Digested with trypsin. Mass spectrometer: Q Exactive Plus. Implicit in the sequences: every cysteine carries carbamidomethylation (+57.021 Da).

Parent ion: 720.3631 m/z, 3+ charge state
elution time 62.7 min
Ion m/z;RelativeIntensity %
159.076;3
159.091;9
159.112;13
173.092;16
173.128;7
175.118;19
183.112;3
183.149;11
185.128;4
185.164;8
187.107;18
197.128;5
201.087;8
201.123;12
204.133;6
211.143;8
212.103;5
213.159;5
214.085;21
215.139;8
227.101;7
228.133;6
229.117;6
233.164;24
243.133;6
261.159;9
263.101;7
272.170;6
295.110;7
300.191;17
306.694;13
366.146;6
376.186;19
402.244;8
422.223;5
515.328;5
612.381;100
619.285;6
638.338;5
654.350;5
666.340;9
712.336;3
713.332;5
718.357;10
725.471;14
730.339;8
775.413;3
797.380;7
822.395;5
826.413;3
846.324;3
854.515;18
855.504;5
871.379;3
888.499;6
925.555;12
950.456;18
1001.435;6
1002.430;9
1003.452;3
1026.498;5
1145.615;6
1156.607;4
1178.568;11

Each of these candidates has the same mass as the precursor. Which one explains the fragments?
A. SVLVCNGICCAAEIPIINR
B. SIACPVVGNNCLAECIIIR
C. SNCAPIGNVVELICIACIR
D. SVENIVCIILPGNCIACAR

Choice A, SVLVCNGICCAAEIPIINR.

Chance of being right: 99%
Annotated peaks: [(175.118, "y1"), (402.244, "y3"), (515.328, "y4"), (612.381, "y5"), (306.694, "y5^2+"), (725.471, "y6"), (854.515, "y7"), (1156.607, "y10"), (187.107, "b2"), (300.191, "b3"), (712.336, "b7-H2O"), (713.332, "b7-NH3"), (826.413, "b8-NH3"), (159.112, "a2"), (173.092, "int. AE-CO"), (183.149, "int. IP-CO"), (185.164, "int. VL-CO"), (201.087, "int. AE"), (211.143, "int. IP"), (213.159, "int. VL"), (215.139, "int. EI-CO"), (228.133, "int. IN"), (243.133, "int. EI")]